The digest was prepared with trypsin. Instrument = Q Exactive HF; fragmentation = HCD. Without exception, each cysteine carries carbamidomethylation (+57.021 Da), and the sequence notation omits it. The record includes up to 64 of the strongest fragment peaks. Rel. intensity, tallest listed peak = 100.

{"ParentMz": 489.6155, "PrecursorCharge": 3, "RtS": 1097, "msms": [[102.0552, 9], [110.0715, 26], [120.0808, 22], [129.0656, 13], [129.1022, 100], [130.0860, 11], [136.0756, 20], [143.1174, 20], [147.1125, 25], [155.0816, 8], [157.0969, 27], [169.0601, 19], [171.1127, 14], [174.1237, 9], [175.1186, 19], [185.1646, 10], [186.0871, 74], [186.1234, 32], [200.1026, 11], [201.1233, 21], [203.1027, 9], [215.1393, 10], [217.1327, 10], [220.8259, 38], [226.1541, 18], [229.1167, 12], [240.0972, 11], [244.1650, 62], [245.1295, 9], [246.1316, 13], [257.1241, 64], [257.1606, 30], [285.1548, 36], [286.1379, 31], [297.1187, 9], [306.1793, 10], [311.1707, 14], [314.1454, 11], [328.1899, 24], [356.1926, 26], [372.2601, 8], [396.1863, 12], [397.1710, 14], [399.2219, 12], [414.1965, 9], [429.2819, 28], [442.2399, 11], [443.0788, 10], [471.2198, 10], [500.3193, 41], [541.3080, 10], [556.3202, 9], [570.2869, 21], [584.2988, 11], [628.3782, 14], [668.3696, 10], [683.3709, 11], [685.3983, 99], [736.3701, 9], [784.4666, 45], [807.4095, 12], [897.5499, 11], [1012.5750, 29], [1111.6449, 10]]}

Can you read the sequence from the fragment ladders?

Converting the precursor at m/z 489.6155 (3+) to neutral mass gives 1465.825 Da.

y series (read from the C-terminus; start 19.018, water plus a proton):
y1 147.1125: +128.0947 = K
y2 244.1650: +97.0525 = P
y3 372.2601: +128.0951 = K
y4 429.2819: +57.0218 = G
y5 500.3193: +71.0374 = A
y6 628.3782: +128.0589 = Q
y7 685.3983: +57.0201 = G
y8 784.4666: +99.0683 = V
y9 897.5499: +113.0833 = L/I
y10 1012.5750: +115.0251 = D
y11 1111.6449: +99.0699 = V
MH+ exceeds the last y ion by 355.19, corresponding to unidentified residues

b ladder, read from the N-terminal end, beginning with a proton (1.007):
b? 157.0969: +156.0896 = maybe R, or G + V; order not shown
b? 285.1548: +128.0579 = Q
b? 356.1926: +71.0378 = A
b? 570.2869: +214.0943 = maybe D + V; order not shown
b? 683.3709: +113.0840 = L/I

These singly charged ions give only part of the sequence: [156.0896]QAVDLVGQAGKPK. Any L could be I.

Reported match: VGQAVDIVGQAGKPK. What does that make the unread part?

156.0896 = VG (calculated 156.090)
The peptide's calculated mass is 1465.825 Da.

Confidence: near certain
Fragment ions: internal AG at 129.0656 | a2 at 129.1022 | y1-17 at 130.0860 | internal AV-28 at 143.1174 | y1 at 147.1125 | b2 at 157.0969 | internal AV at 171.1127 | internal GQ at 186.0871 | internal GK at 186.1234 | internal QA at 200.1026 | internal DI-28 at 201.1233 | y2-18 at 226.1541 | internal DI at 229.1167 | y2 at 244.1650 | internal GQA at 257.1241 | a3 at 257.1606 | b3 at 285.1548 | internal AVD at 286.1379 | y6-17^2+ at 306.1793 | internal GQAG at 314.1454 | b4 at 356.1926 | y3 at 372.2601 | internal AVDI at 399.2219 | internal QAVD at 414.1965 | y4 at 429.2819 | y5 at 500.3193 | y11^2+ at 556.3202 | b6 at 570.2869 | y6 at 628.3782 | y7-17 at 668.3696 | b7 at 683.3709 | y7 at 685.3983 | y8 at 784.4666 | y9 at 897.5499 | y10 at 1012.5750 | y11 at 1111.6449